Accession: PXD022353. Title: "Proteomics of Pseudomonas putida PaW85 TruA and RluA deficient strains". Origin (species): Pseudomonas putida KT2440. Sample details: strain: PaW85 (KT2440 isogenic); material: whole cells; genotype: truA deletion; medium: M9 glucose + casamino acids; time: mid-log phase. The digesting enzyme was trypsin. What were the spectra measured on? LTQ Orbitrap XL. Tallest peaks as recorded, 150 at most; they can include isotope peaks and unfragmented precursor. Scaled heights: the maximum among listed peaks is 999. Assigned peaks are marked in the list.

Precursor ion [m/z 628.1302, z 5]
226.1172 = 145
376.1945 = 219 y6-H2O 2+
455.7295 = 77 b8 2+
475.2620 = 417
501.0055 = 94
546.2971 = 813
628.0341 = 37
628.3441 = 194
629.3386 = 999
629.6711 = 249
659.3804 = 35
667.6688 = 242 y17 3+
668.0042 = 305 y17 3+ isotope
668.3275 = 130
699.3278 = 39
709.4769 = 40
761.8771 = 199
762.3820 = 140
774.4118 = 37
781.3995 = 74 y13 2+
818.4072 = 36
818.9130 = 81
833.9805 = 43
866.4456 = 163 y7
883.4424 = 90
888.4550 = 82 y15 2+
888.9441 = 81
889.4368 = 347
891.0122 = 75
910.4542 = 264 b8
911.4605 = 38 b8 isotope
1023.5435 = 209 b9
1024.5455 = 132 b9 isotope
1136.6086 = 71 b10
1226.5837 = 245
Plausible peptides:
- ADRLPLDELLPQVDALTLHC(+57.02)PLNEHTR - 60%
Observed mass: 3135.615 Da